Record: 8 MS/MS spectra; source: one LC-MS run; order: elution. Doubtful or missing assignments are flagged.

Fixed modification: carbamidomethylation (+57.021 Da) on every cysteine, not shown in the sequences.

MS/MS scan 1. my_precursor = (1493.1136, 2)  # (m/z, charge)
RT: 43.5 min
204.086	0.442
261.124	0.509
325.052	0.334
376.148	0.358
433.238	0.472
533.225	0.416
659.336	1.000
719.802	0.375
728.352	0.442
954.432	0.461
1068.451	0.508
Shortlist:
1. LGEDPYYTENGGGQGYSSGPGAS(+79.97)PETQGK picked at isotope +2 (prob. 55%)
Assigned peaks:
204.086	0.442 none
261.124	0.509 int(PY)
325.052	0.334 none
376.148	0.358 int(DPY)
433.238	0.472 y4
533.225	0.416 none
659.336	1.000 y6
719.802	0.375 none
728.352	0.442 y7-H3PO4
954.432	0.461 none
1068.451	0.508 b9

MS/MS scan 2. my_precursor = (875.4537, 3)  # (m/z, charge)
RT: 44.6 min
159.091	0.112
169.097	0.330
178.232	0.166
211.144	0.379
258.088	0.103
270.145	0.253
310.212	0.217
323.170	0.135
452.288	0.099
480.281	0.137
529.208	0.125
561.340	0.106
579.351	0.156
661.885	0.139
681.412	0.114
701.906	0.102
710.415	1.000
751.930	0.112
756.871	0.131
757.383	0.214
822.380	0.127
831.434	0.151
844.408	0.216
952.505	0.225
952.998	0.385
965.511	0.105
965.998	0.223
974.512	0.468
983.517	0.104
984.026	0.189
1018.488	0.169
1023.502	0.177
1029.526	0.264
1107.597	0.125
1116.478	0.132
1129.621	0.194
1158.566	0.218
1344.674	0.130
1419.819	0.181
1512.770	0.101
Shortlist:
1. PATPLVPCSTT(+79.97)PPPPPPRPPSRPK (prob. 85%)
Theoretical neutral mass: 2623.3346 Da
Matched intensity: 49%
Assigned peaks:
159.091	0.112 none
169.097	0.330 b2
178.232	0.166 none
211.144	0.379 int(PL)
258.088	0.103 int(PC)
270.145	0.253 b3
310.212	0.217 int(PLV)
323.170	0.135 none
452.288	0.099 a5
480.281	0.137 b5
529.208	0.125 none
561.340	0.106 b6-H2O
579.351	0.156 b6
661.885	0.139 y12 2+
681.412	0.114 none
701.906	0.102 y13-NH3 2+
710.415	1.000 y13 2+
751.930	0.112 y14-H3PO4 2+
756.871	0.131 none
757.383	0.214 none
822.380	0.127 none
831.434	0.151 none
844.408	0.216 none
952.505	0.225 none
952.998	0.385 none
965.511	0.105 none
965.998	0.223 none
974.512	0.468 y18-H3PO4 2+
983.517	0.104 none
984.026	0.189 none
1018.488	0.169 none
1023.502	0.177 y18 2+
1029.526	0.264 none
1107.597	0.125 none
1116.478	0.132 none
1129.621	0.194 none
1158.566	0.218 none
1344.674	0.130 none
1419.819	0.181 y13
1512.770	0.101 none

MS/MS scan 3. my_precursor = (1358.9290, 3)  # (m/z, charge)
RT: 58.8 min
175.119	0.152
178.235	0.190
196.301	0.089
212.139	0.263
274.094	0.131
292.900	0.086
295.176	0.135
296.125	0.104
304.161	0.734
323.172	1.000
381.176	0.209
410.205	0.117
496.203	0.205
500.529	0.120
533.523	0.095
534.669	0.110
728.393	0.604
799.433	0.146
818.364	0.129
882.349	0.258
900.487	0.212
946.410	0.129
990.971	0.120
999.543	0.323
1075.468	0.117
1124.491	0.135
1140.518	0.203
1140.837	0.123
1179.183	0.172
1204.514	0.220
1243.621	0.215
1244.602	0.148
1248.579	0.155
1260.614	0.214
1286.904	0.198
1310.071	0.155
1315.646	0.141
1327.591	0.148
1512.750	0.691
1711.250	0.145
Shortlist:
1. ES(+79.97)PPQPPADDGAEEPGSETSDAKSTPTAEDVTAPLVDER picked at isotope +2 (prob. 20%)
2. ESPPQPPADDGAEEPGSETSDAKST(+79.97)PTAEDVTAPLVDER picked at isotope +2 (prob. 15%)
3. ESPPQPPADDGAEEPGSETSDAKS(+79.97)TPTAEDVTAPLVDER picked at isotope +2 (prob. 5%)
4. ESPPQPPADDGAEEPGSETS(+79.97)DAKSTPTAEDVTAPLVDER picked at isotope +2 (prob. 5%)
Localization is not certain.
Assigned peaks for the leading candidate:
175.119	0.152 y1
178.235	0.190 none
196.301	0.089 none
212.139	0.263 none
274.094	0.131 none
292.900	0.086 none
295.176	0.135 none
296.125	0.104 b3-H3PO4
304.161	0.734 y2
323.172	1.000 int(PPQ)
381.176	0.209 int(PPAD)
410.205	0.117 none
496.203	0.205 int(PPADD)
500.529	0.120 none
533.523	0.095 none
534.669	0.110 none
728.393	0.604 y6
799.433	0.146 y7
818.364	0.129 none
882.349	0.258 none
900.487	0.212 y8
946.410	0.129 none
990.971	0.120 none
999.543	0.323 y9
1075.468	0.117 none
1124.491	0.135 none
1140.518	0.203 none
1140.837	0.123 none
1179.183	0.172 none
1204.514	0.220 none
1243.621	0.215 y11
1244.602	0.148 none
1248.579	0.155 none
1260.614	0.214 none
1286.904	0.198 none
1310.071	0.155 none
1315.646	0.141 none
1327.591	0.148 none
1512.750	0.691 y14
1711.250	0.145 none

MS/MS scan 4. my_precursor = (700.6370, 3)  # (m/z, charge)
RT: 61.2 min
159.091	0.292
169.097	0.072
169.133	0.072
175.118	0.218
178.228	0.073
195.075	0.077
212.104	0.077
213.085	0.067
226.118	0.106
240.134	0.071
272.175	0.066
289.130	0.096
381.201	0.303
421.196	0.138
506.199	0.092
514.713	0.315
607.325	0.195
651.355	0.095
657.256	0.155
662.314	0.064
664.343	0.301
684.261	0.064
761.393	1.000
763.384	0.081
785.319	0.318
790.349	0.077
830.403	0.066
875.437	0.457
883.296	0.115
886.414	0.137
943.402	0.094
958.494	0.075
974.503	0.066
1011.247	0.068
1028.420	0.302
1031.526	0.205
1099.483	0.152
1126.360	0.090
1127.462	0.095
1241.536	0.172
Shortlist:
1. S(+79.97)GSRN(+0.98)GDQWGVNPGGFVER (prob. 90%)
Theoretical neutral mass: 2098.8858 Da
Matched intensity: 70%
Assigned peaks:
159.091	0.292 imm W
169.097	0.072 none
169.133	0.072 none
175.118	0.218 y1
178.228	0.073 none
195.075	0.077 none
212.104	0.077 int(NP)
213.085	0.067 none
226.118	0.106 none
240.134	0.071 none
272.175	0.066 none
289.130	0.096 none
381.201	0.303 y7 2+
421.196	0.138 none
506.199	0.092 none
514.713	0.315 b10-H3PO4 2+
607.325	0.195 y5
651.355	0.095 none
657.256	0.155 b7-H3PO4
662.314	0.064 none
664.343	0.301 y6
684.261	0.064 none
761.393	1.000 y7
763.384	0.081 none
785.319	0.318 b8-H3PO4
790.349	0.077 none
830.403	0.066 none
875.437	0.457 y8
883.296	0.115 b8
886.414	0.137 y16-NH3 2+
943.402	0.094 none
958.494	0.075 none
974.503	0.066 y9
1011.247	0.068 none
1028.420	0.302 b10-H3PO4
1031.526	0.205 y10
1099.483	0.152 none
1126.360	0.090 none
1127.462	0.095 none
1241.536	0.172 b12-H3PO4

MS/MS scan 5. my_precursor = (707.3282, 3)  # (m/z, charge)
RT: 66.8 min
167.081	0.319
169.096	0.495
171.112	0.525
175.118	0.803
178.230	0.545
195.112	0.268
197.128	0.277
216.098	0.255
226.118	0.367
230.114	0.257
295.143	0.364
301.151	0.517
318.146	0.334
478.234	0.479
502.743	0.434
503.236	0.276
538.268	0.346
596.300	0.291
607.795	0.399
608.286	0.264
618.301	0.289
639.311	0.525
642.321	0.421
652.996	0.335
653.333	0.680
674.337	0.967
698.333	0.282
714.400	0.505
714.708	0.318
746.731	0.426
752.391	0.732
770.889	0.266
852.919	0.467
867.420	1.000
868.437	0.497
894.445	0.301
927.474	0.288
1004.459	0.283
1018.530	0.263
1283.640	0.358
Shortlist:
1. VAM(+15.99)YKEPS(+79.97)LHDLTEFSR picked at isotope +1 (prob. 95%)
Theoretical neutral mass: 2117.9493 Da
Matched intensity: 37%
Assigned peaks:
167.081	0.319 none
169.096	0.495 none
171.112	0.525 b2
175.118	0.803 y1
178.230	0.545 none
195.112	0.268 none
197.128	0.277 none
216.098	0.255 none
226.118	0.367 none
230.114	0.257 none
295.143	0.364 none
301.151	0.517 none
318.146	0.334 b3
478.234	0.479 none
502.743	0.434 y8 2+
503.236	0.276 none
538.268	0.346 none
596.300	0.291 none
607.795	0.399 none
608.286	0.264 none
618.301	0.289 none
639.311	0.525 y5
642.321	0.421 y11-H3PO4 2+
652.996	0.335 none
653.333	0.680 none
674.337	0.967 p-H3PO4 3+
698.333	0.282 none
714.400	0.505 none
714.708	0.318 none
746.731	0.426 none
752.391	0.732 y6
770.889	0.266 y13-H3PO4 2+
852.919	0.467 none
867.420	1.000 y7
868.437	0.497 none
894.445	0.301 none
927.474	0.288 none
1004.459	0.283 none
1018.530	0.263 none
1283.640	0.358 y11-H3PO4

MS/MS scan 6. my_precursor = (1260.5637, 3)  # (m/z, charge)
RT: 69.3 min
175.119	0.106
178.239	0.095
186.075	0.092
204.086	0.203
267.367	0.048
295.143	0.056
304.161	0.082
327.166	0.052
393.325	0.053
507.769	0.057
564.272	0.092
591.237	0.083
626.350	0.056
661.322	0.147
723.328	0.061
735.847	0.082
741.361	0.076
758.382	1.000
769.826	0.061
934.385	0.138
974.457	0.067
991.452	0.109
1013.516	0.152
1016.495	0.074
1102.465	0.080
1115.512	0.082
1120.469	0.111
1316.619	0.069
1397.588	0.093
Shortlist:
1. GQPGSAYDGTGQPSAAYLSMS(+79.97)QGAVANANSTPPPYER picked at isotope +2 (prob. 15%)
2. GQPGSAYDGTGQPSAAYLS(+79.97)MSQGAVANANSTPPPYER picked at isotope +2 (prob. 10%)
3. GQPGSAYDGTGQPS(+79.97)AAYLSMSQGAVANANSTPPPYER picked at isotope +2 (prob. 10%)
4. GQPGSAYDGTGQPSAAYLSMSQGAVANANST(+79.97)PPPYER picked at isotope +2 (prob. 10%)
Localization is not certain.
Assigned peaks for the leading candidate:
175.119	0.106 y1
178.239	0.095 none
186.075	0.092 none
204.086	0.203 none
267.367	0.048 none
295.143	0.056 none
304.161	0.082 y2
327.166	0.052 int(PSAA)
393.325	0.053 none
507.769	0.057 none
564.272	0.092 y4
591.237	0.083 int(PGSAYD)
626.350	0.056 none
661.322	0.147 y5
723.328	0.061 none
735.847	0.082 none
741.361	0.076 y6-NH3
758.382	1.000 y6
769.826	0.061 none
934.385	0.138 b10
974.457	0.067 none
991.452	0.109 none
1013.516	0.152 none
1016.495	0.074 none
1102.465	0.080 none
1115.512	0.082 none
1120.469	0.111 none
1316.619	0.069 y12
1397.588	0.093 none

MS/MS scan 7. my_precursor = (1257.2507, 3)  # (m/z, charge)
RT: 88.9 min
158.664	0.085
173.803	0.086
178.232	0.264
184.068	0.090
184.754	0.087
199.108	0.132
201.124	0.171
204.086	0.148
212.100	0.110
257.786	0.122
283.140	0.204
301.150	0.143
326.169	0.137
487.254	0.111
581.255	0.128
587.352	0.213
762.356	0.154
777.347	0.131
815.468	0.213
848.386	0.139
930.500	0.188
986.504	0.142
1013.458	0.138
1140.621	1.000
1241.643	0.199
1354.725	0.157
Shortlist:
1. VNSLCTDDDS(+79.97)PHKQFSTSSIDLTPLDIDTLPTR picked at isotope +1 (prob. 20%)
2. VNSLCTDDDSPHKQFSTSSIDLT(+79.97)PLDIDTLPTR picked at isotope +1 (prob. 15%)
3. VNSLCTDDDSPHKQFSTSS(+79.97)IDLTPLDIDTLPTR picked at isotope +1 (prob. 5%)
4. VNSLCTDDDSPHKQFSTS(+79.97)SIDLTPLDIDTLPTR picked at isotope +1 (prob. 5%)
Localization is not certain.
Assigned peaks for the leading candidate:
158.664	0.085 none
173.803	0.086 none
178.232	0.264 none
184.068	0.090 none
184.754	0.087 none
199.108	0.132 int(TP)
201.124	0.171 int(SL)
204.086	0.148 none
212.100	0.110 none
257.786	0.122 none
283.140	0.204 b3-H2O
301.150	0.143 b3
326.169	0.137 int(PLD)
487.254	0.111 none
581.255	0.128 none
587.352	0.213 y5
762.356	0.154 none
777.347	0.131 none
815.468	0.213 y7
848.386	0.139 none
930.500	0.188 y8
986.504	0.142 none
1013.458	0.138 none
1140.621	1.000 y10
1241.643	0.199 none
1354.725	0.157 none

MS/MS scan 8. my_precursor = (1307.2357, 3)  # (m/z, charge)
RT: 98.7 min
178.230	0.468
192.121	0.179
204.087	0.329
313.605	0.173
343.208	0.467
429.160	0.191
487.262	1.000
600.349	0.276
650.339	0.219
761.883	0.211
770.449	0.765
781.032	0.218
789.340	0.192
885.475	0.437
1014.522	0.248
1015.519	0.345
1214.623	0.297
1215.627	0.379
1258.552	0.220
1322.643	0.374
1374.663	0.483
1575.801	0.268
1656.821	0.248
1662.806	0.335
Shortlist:
1. QGSVEPESDCSQTVS(+79.97)PDTLCSSLCSLEDGLLGSPAR picked at isotope +1 (prob. 20%)
2. QGSVEPESDCSQTVSPDTLCS(+79.97)SLCSLEDGLLGSPAR picked at isotope +1 (prob. 10%)
3. QGSVEPESDCSQTVSPDTLCSS(+79.97)LCSLEDGLLGSPAR picked at isotope +1 (prob. 10%)
4. QGS(+79.97)VEPESDCSQTVSPDTLCSSLCSLEDGLLGSPAR picked at isotope +1 (prob. 5%)
Localization is not certain.
Assigned peaks for the leading candidate:
178.230	0.468 none
192.121	0.179 none
204.087	0.329 none
313.605	0.173 none
343.208	0.467 y3
429.160	0.191 int(PESD)
487.262	1.000 y5
600.349	0.276 y6
650.339	0.219 none
761.883	0.211 none
770.449	0.765 y8
781.032	0.218 none
789.340	0.192 none
885.475	0.437 y9
1014.522	0.248 y10
1015.519	0.345 y10 M+1
1214.623	0.297 y12
1215.627	0.379 y12 M+1
1258.552	0.220 none
1322.643	0.374 none
1374.663	0.483 y13
1575.801	0.268 none
1656.821	0.248 none
1662.806	0.335 none

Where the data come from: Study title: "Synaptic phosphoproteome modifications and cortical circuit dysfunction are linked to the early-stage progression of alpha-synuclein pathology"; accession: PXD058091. Taxon: Mus musculus. Recorded for this sample: strain: C57; material: sensorimotor cortex homogenate; treatment: alpha-synuclein preformed fibrils; time: 3 months post-injection; extract: phosphopeptide enrichment (PolyMAC). The peptides come from proteins digested with trypsin. For these measurements the instrument was Orbitrap Fusion Lumos and fragmentation was done by HCD.